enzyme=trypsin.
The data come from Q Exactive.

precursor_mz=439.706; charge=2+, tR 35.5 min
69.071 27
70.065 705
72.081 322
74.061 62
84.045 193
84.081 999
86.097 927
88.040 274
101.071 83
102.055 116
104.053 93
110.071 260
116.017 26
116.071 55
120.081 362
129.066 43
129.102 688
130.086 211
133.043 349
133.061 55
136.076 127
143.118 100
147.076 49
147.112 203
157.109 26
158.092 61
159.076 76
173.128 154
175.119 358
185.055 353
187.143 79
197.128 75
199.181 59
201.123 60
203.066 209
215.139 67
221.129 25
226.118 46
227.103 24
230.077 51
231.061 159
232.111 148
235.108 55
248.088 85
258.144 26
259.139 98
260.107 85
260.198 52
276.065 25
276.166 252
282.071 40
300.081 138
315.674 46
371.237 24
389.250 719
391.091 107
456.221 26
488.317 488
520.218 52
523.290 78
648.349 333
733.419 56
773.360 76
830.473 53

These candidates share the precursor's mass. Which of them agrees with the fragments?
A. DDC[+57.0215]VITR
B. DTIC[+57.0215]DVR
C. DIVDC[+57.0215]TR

A
b and y ions with a match: 7 for A, 1 for B and 2 for C.

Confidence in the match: secure
Peaks accounted for: imm V (72.08), imm T (74.06), imm L/I (86.10), a1 (88.04), imm C(cam) (133.04), y1-H2O (157.11), y1-NH3 (158.09), y1 (175.12), a2 (203.07), b2 (231.06), y2-NH3 (259.14), y2 (276.17), y5-H2O++ (315.67), y3-H2O (371.24), y3 (389.25), b3 (391.09), y4 (488.32), y5 (648.35)